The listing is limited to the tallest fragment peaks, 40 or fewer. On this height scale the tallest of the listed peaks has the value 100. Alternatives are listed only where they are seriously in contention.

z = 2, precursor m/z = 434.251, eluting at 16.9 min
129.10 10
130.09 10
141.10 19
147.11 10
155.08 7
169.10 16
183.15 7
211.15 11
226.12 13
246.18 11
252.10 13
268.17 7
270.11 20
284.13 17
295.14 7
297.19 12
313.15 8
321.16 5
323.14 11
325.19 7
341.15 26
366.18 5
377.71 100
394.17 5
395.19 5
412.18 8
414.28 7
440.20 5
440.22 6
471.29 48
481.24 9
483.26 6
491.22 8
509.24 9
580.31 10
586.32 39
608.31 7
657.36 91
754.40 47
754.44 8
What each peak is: 147.11 is y(1)+ +K; 246.18 is y(2)+ +V; 414.28 is y(4)+ +PA; 471.29 is y(5)+ +G; 586.32 is y(6)+ +D; 657.36 is y(7)+ +A; 754.40 is y(8)+ +P; 377.71 is y(8)++; 211.15 is b(2)+ +LP; 129.10 is y(1)-H2O+; 130.09 is y(1)-NH3+; 183.15 is a(2)+; 141.10 is internal-PA-CO; 155.08 is internal-GP; 169.10 is internal-PA; 268.17 is internal-PAV; 270.11 is internal-DGP; 284.13 is internal-PAD; 325.19 is internal-GPAV; 341.15 is internal-PADG; 509.24 is internal-PADGPA
Ranking:
1) LPADGPAVK (99%)
Modifications: none; Calculated monoisotopic mass: 866.4862 Da; Cleavages seen: 7 of 8; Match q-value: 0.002; Stretches of unproven order: P6-A7

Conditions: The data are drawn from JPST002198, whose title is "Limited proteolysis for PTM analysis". Cleavage enzyme: trypsin. These spectra were measured on TripleTOF 5600.